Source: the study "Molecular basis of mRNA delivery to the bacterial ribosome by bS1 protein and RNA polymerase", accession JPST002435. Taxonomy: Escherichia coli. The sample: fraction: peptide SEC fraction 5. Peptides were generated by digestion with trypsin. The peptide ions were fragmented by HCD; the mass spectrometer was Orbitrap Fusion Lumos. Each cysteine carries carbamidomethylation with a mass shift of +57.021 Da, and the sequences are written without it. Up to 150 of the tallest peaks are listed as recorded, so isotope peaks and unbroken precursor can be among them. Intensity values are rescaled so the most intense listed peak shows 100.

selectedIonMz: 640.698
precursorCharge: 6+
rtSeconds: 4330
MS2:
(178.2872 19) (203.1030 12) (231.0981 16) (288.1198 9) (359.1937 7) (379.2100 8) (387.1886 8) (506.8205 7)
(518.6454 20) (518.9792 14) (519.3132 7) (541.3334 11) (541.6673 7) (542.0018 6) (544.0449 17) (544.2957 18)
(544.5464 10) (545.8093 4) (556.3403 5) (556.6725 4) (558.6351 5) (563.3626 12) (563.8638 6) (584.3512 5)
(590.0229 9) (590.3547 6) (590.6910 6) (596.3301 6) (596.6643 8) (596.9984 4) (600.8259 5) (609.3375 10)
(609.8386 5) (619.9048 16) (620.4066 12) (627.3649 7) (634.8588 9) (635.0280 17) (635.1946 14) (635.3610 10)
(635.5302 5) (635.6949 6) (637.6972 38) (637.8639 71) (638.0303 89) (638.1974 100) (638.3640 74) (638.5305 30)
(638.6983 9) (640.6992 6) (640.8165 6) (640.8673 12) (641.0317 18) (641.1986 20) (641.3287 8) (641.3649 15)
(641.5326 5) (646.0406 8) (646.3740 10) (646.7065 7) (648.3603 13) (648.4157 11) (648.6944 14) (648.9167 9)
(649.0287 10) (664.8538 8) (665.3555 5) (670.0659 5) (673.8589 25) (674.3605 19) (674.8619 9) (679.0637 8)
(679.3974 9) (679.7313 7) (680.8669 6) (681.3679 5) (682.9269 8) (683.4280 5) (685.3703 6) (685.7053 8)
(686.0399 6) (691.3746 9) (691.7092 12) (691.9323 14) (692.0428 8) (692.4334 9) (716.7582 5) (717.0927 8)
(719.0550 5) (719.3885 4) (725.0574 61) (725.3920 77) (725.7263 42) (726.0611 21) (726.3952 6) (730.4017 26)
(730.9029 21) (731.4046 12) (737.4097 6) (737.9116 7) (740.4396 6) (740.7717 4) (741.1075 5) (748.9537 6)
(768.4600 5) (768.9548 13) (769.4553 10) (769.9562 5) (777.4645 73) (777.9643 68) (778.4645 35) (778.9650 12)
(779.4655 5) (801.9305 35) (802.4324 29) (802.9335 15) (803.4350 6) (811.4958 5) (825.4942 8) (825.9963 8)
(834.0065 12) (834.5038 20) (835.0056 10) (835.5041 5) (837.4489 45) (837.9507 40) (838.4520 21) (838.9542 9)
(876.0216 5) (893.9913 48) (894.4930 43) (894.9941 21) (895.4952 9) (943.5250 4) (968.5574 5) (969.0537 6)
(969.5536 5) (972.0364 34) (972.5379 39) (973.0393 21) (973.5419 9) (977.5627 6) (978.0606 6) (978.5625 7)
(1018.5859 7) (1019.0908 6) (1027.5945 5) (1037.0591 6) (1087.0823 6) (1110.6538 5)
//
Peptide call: GLAHPLKPVVLLGSNGLTEGVLAE[Methyl]IEQALEHHELIK
Certainty: 0.60
Other possibilities: GLAHPLKPVVLLGSNGLTEGVLAEIE[Methyl]QALEHHELIK (0.25)
Precursor neutral mass: 3838.144 Da
Ion assignments for the first candidate: 609.3375 y10²⁺, 673.8589 y11²⁺, 730.4017 y12²⁺, 801.9305 y13²⁺, 837.4489 y14²⁺, 558.6351 y14³⁺, 893.9913 y15²⁺, 596.3301 y15³⁺, 943.5250 y16²⁺, 972.0364 y17²⁺, 648.3603 y17³⁺, 691.3746 y18³⁺, 1087.0823 y19²⁺, 725.0574 y19³⁺, 379.2100 b4, 506.8205 b10²⁺, 563.3626 b11²⁺, 619.9048 b12²⁺, 648.4157 b13²⁺, 691.9323 b14²⁺, 748.9537 b15²⁺, 777.4645 b16²⁺, 518.6454 b16³⁺, 834.0065 b17²⁺, 556.3403 b17³⁺, 590.0229 b18³⁺, 977.5627 b20²⁺, 600.8259 y10-NH3²⁺, 664.8538 y11-H2O²⁺, 682.9269 b14-H2O²⁺, 740.4396 b15-NH3²⁺, 768.4600 b16-H2O²⁺, 768.9548 b16-NH3²⁺, 825.4942 b17-NH3²⁺, 876.0216 b18-NH3²⁺, 968.5574 b20-H2O²⁺, 1110.6538 b23-NH3²⁺, 637.6972 precursor-H2O⁶⁺, 637.8639 precursor-NH3⁶⁺, 640.6992 precursor⁶⁺, 203.1030 int TE-CO, 231.0981 int TE, 288.1198 int TEG, 387.1886 int TEGV, 518.9792 b16³⁺ M+1, 519.3132 b16³⁺ M+2, 556.6725 b17³⁺ M+1, 563.8638 b11²⁺ M+1, 590.3547 b18³⁺ M+1, 590.6910 b18³⁺ M+2, 596.6643 y15³⁺ M+1, 596.9984 y15³⁺ M+2, 609.8386 y10²⁺ M+1, 620.4066 b12²⁺ M+1, 638.0303 precursor-NH3⁶⁺ M+1, 638.1974 precursor-NH3⁶⁺ M+2, 638.3640 precursor-NH3⁶⁺ M+3, 640.8673 precursor⁶⁺ M+1, 641.0317 precursor⁶⁺ M+2, 641.1986 precursor⁶⁺ M+3, 648.6944 y17³⁺ M+1, 648.9167 b13²⁺ M+1, 649.0287 y17³⁺ M+2, 665.3555 y11-H2O²⁺ M+1, 674.3605 y11²⁺ M+1, 674.8619 y11²⁺ M+2, 683.4280 b14-H2O²⁺ M+1, 691.7092 y18³⁺ M+1, 692.0428 y18³⁺ M+2, 692.4334 b14²⁺ M+1, 725.3920 y19³⁺ M+1, 725.7263 y19³⁺ M+2, 726.0611 y19³⁺ M+3, 730.9029 y12²⁺ M+1, 731.4046 y12²⁺ M+2, 769.4553 b16-NH3²⁺ M+1, 769.9562 b16-NH3²⁺ M+2, 777.9643 b16²⁺ M+1, 778.4645 b16²⁺ M+2, 778.9650 b16²⁺ M+3, 802.4324 y13²⁺ M+1, 802.9335 y13²⁺ M+2, 803.4350 y13²⁺ M+3, 825.9963 b17-NH3²⁺ M+1, 834.5038 b17²⁺ M+1, 835.0056 b17²⁺ M+2, 835.5041 b17²⁺ M+3, 837.9507 y14²⁺ M+1, 838.4520 y14²⁺ M+2, 838.9542 y14²⁺ M+3, 894.4930 y15²⁺ M+1, 894.9941 y15²⁺ M+2, 895.4952 y15²⁺ M+3, 969.0537 b20-H2O²⁺ M+1, 969.5536 b20-H2O²⁺ M+2, 972.5379 y17²⁺ M+1, 973.0393 y17²⁺ M+2, 973.5419 y17²⁺ M+3, 978.0606 b20²⁺ M+1, 978.5625 b20²⁺ M+2